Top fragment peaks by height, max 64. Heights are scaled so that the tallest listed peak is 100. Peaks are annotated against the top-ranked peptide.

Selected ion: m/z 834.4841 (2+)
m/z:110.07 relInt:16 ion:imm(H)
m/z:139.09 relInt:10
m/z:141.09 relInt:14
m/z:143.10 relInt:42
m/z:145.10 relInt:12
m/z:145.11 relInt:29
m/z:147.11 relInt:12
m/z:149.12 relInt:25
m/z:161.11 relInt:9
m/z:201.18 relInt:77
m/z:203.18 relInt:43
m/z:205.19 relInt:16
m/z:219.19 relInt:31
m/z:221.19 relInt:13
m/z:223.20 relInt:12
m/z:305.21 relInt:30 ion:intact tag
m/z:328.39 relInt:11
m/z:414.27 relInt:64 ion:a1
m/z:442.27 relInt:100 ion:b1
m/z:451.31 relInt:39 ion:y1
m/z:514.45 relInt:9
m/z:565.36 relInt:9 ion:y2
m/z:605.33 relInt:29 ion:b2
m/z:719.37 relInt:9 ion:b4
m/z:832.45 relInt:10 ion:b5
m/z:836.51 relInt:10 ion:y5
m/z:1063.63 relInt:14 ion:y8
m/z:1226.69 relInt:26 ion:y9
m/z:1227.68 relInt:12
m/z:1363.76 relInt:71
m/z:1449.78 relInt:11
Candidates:
1) (itraq8)-HYGGLTGLNK(itraq8) (confidence 0.99)
Modified residues: an iTRAQ 8-plex tag on the N-terminus and an iTRAQ 8-plex tag on K10; Calculated monoisotopic mass: 1666.9616 Da; Precursor mass error: -4.8 ppm; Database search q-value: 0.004; Precursor neutral mass: 1666.954 Da

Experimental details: Peptides were generated by digestion with trypsin. The data come from Q Exactive.